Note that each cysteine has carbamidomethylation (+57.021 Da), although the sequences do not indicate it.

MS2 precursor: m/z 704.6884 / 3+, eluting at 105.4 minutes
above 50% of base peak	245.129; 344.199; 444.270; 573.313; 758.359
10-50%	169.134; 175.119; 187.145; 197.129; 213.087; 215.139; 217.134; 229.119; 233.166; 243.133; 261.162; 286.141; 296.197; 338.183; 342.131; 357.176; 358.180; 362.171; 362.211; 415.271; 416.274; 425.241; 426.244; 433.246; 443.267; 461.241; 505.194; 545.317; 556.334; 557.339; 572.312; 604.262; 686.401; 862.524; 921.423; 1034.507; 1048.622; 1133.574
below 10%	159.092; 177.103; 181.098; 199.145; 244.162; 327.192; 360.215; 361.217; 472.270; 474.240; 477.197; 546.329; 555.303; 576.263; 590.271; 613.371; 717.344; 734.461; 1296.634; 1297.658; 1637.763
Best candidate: IFTLPDEYVLYPAHDYR (very high)
Mods: none; Elemental formula: C101H142N22O28; Precursor mass error: +3.3 ppm; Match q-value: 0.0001; Protein match: Persulfide dioxygenase ETHE1, mitochondrial (A0A8R2ALV0); Residues: 196-212; Organism: Bombyx mori
Fragment assignments: [(175.119, "y1"), (338.183, "y2"), (590.271, "y4"), (758.359, "y6"), (921.423, "y7"), (1034.507, "y8"), (1133.574, "y9"), (1296.634, "y10"), (1637.763, "y13"), (261.162, "b2"), (362.211, "b3"), (344.199, "b3-H2O"), (233.166, "a2"), (342.131, "internal-PDE"), (505.194, "internal-PDEY"), (604.262, "internal-PDEYV"), (717.344, "internal-PDEYVL")]

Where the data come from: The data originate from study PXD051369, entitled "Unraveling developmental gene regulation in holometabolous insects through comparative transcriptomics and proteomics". The sample derives from Bombyx mori. Sample conditions: material: whole animal; time: egg, freshly laid (white); stage: egg. Cleavage enzyme: trypsin. Peptides were fragmented with HCD and the spectra were recorded on Orbitrap Exploris 480.